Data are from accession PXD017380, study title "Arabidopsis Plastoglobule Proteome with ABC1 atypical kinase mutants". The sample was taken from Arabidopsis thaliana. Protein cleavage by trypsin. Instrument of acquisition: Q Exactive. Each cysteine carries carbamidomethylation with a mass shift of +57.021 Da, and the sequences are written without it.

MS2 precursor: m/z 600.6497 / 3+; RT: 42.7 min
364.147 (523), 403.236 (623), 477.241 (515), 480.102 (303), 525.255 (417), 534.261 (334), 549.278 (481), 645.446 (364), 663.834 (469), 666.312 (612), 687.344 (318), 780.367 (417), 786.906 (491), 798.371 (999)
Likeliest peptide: no confident match
Neutral mass: 1798.927 Da